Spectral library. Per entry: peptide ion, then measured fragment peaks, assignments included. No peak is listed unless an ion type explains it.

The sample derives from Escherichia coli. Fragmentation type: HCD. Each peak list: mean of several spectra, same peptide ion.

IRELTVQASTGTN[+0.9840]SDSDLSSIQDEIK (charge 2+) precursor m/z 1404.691
{129.103, 47} (y(1)-H2O);
{147.113, 64} (y(1));
{244.094, 38} (int QD);
{260.198, 63} (y(2));
{371.230, 74} (y(3)-H2O);
{373.136, 50} (int QDE);
{389.241, 54} (y(3));
{504.267, 59} (y(4));
{632.325, 71} (y(5));
{712.437, 48} (b(6));
{745.407, 34} (y(6));
{832.446, 41} (y(7));
{840.491, 61} (b(7));
{883.541, 28} (a(8));
{911.531, 49} (b(8));
{919.473, 38} (y(8));
{998.573, 39} (b(9));
{1032.558, 64} (y(9));
{1234.610, 56} (y(11));
{1257.679, 42} (b(12));
{1372.710, 100} (b(13));
{1395.687, 50} (prec-H2O²⁺);
{1396.169, 56} (prec-NH3²⁺);
{1436.676, 71} (y(13));
{1574.770, 54} (b(15));
{1776.821, 58} (b(17));
{1889.921, 28} (b(18))
Assignment confidence: almost certain

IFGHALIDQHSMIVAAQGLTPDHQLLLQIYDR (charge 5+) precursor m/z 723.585
{453.208, 76} (y(3));
{526.278, 23} (b(5));
{548.287, 50} (y(4)-H2O);
{566.292, 82} (y(4));
{610.312, 42} (b(11)²⁺);
{666.826, 27} (b(12)-H2O²⁺);
{667.327, 36} (b(12)-NH3²⁺);
{675.831, 59} (b(12)²⁺);
{694.349, 83} (y(5));
{704.370, 32} (int PDHQLL);
{732.377, 99} (b(13)²⁺);
{755.906, 55} (y(12)²⁺);
{781.908, 67} (b(14)²⁺);
{782.410, 90} (b(14)²⁺ iso1);
{806.432, 34} (y(13)²⁺);
{807.434, 100} (y(6));
{817.431, 47} (b(15)²⁺);
{817.931, 74} (b(15)²⁺ iso1);
{852.945, 24} (b(16)²⁺);
{867.465, 25} (b(8));
{891.488, 37} (y(15)²⁺);
{891.978, 45} (y(15)²⁺ iso1);
{920.521, 33} (y(7));
{1033.617, 46} (y(8));
{1161.652, 33} (y(9))
Assignment confidence: almost certain